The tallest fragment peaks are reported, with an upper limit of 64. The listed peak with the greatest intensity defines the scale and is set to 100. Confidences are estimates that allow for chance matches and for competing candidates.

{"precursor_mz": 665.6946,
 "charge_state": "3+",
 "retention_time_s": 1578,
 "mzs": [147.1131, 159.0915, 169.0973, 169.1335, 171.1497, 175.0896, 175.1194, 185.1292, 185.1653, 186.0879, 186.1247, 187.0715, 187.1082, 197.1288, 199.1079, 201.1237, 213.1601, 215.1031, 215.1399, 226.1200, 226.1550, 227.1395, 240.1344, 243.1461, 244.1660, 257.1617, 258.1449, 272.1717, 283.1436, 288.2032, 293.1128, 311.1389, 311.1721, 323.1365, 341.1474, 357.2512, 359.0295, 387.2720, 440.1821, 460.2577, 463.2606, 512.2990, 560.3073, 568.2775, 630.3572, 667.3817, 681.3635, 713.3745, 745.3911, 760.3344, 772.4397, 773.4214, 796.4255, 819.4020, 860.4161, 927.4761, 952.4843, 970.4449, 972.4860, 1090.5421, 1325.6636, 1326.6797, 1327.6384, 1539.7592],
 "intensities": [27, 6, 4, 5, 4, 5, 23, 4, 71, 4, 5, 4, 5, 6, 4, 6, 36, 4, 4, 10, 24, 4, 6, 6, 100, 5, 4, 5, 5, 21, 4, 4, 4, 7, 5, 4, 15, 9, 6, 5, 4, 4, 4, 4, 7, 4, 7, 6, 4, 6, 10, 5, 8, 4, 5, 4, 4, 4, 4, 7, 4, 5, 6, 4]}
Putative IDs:
1) VLVDNKMGDVKEYFIPK - confident
Molecular formula: C92H147N21O26S; Theoretical neutral mass: 1994.0547 Da; Error: +3.6 ppm; Intensity explained: 56%; Protein match: DNA-directed RNA polymerase subunit beta' (rpoC, A0A0K2G9J9); Residues: 1165-1181; Neutral mass: 1994.062 Da; Order not shown by the fragments: V1-L2, V3-K6, M7-D9, V10-K11, Y13-F14
Annotation: 147.1131 y1, 185.1653 a2, 187.1082 VD-CO internal, 213.1601 b2, 215.1031 VD internal, 226.1550 y2-H2O, 227.1395 y2-NH3, 240.1344 KE-H2O internal, 243.1461 NK internal, 244.1660 y2, 258.1449 KE internal, 283.1436 YF-CO internal, 293.1128 EY internal, 311.1389 YF internal, 357.2512 y3, 440.1821 EYF internal, 512.2990 y8(2+), 568.2775 KEYF internal, 667.3817 y5, 796.4255 y6, 972.4860 b9, 1326.6797 y11

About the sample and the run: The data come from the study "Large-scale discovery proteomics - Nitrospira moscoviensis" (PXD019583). Sample organism: Nitrospira moscoviensis. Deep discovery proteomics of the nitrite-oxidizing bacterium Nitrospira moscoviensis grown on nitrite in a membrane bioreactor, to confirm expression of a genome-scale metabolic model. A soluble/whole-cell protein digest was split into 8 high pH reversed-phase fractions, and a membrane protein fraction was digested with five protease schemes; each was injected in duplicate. Conditions of this sample: strain: M-1; genome: NZ_CP011801.1; material: cells; medium: NOB mineral salts medium with nitrite; setting: membrane bioreactor, steady state; extract: membrane protein fraction (DDM solubilised). The proteins had been digested by trypsin. Measurements were performed with Q Exactive as the instrument.